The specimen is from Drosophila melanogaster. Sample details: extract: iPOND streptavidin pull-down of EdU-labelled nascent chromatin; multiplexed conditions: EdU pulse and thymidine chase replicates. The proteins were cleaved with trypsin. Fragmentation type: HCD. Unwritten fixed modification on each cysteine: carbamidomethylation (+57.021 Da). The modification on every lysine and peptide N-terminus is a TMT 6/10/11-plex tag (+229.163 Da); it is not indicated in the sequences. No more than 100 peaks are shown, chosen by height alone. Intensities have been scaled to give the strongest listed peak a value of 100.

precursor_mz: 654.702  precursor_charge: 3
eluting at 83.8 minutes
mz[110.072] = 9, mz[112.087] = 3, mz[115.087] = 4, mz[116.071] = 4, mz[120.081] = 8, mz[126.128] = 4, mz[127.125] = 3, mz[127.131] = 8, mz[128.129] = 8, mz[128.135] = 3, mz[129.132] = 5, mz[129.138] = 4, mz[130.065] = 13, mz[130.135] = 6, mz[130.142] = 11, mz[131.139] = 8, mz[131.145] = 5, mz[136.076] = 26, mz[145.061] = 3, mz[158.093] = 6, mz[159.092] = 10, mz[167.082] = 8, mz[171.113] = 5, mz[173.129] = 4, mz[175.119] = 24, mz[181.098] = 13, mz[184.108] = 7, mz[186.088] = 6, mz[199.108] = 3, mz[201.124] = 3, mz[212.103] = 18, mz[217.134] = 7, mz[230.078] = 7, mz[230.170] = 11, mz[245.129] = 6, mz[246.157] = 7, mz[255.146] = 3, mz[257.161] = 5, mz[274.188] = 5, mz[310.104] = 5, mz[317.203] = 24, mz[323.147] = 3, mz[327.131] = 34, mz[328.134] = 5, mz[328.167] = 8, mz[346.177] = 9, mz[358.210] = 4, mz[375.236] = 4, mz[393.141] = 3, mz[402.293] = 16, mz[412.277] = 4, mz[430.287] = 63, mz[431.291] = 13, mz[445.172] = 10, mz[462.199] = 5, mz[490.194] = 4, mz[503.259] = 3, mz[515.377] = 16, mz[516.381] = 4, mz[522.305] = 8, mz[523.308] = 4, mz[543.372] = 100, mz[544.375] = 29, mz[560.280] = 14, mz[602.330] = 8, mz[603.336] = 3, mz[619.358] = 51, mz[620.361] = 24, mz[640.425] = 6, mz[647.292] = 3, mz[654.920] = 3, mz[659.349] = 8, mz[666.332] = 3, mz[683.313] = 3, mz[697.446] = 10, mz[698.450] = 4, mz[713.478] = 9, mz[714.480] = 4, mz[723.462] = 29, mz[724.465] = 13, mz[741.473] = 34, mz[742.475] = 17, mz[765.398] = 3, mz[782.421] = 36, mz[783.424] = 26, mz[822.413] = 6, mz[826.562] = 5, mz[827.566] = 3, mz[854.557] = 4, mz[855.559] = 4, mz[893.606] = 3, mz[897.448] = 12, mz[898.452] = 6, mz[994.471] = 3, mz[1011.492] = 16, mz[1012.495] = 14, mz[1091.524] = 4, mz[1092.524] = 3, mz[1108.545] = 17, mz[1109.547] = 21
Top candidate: SLLPTLPNDYPFTVR
Estimated confidence: near certain, 99%
PTMs: only the fixed ones | Matched intensity: 86% | Organism: Drosophila melanogaster
Peak labels: y1 (175.119) | y2 (274.188) | y3 (375.236) | y4 (522.305) | y5 (619.358) | y6 (782.421) | y7 (897.448) | y8 (1011.492) | y9 (1108.545) | b1 (317.203) | b2 (430.287) | b3 (543.372) | b4 (640.425) | b5 (741.473) | b6 (854.557) | y1-NH3 (158.093) | y2-NH3 (257.161) | y3-NH3 (358.210) | y5-NH3 (602.330) | y6-NH3 (765.398) | y8-NH3 (994.471) | y9-NH3 (1091.524) | b2-H2O (412.277) | b5-H2O (723.462) | a2 (402.293) | a3 (515.377) | a5 (713.478) | a6 (826.562) | int PT-CO (171.113) | int TV-CO (173.129) | int PT-H2O (181.098) | int PN-CO (184.108) | int PT (199.108) | int TV (201.124) | int PN (212.103) | int PF-CO (217.134) | int ND (230.078) | int PF (245.129) | int PND (327.131) | int PFT-H2O (328.167) | int PFT (346.177) | int NDY (393.141) | int PNDY (490.194) | imm(R-NH3) (112.087) | imm(F) (120.081) | imm(Y) (136.076) | cleaved tag (230.170) | reporter ion (126.128) | reporter ion (127.125) | reporter ion (127.131) | reporter ion (128.129) | reporter ion (128.135) | reporter ion (129.132) | reporter ion (129.138) | reporter ion (130.135) | reporter ion (130.142) | reporter ion (131.139) | reporter ion (131.145) | int PND 13C (328.134) | b2 13C (431.291) | a3 13C (516.381) | y4 13C (523.308) | b3 13C (544.375) | y5-NH3 13C (603.336) | y5 13C (620.361) | a5 13C (714.480) | b5-H2O 13C (724.465) | b5 13C (742.475) | y6 13C (783.424) | a6 13C (827.566) | b6 13C (855.559) | y7 13C (898.452) | y8 13C (1012.495) | y9-NH3 13C (1092.524) | y9 13C (1109.547)